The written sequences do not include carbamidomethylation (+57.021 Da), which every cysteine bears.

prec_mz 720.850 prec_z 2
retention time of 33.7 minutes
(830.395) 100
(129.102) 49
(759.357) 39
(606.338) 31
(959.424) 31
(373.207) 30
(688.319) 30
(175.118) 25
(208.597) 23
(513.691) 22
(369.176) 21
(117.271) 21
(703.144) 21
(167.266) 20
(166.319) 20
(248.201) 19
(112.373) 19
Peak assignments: {"175.118": "y1 +R", "688.319": "y6", "759.357": "y7 +A", "830.395": "y8 +A", "959.424": "y9 +E", "369.176": "b3 +(-17.03)-QKE"}
Interpretation: (-17.03)-QKELEAASAPEER [high]
Modified residues: cyclisation to pyroglutamate on the N-terminus
Monoisotopic mass: 1439.6892 Da
Intensity explained: 47%
Backbone bonds with an ion: 6 of 12
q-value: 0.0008
Protein match: Eukaryotic translation initiation factor 4 gamma 3 (EIF4G3, O43432)
Protein positions: 859-871
Species: Homo sapiens
Residues the ladder does not order: Q1-E3, S8-E12

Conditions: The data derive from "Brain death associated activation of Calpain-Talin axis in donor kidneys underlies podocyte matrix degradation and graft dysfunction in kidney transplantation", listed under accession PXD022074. Taxon: Homo sapiens. Experimental condition: run type: fraction series; material: kidney cortex biopsy, pooled; fraction: gel slice 05. The digestion used trypsin. Analysis was carried out on Q Exactive HF.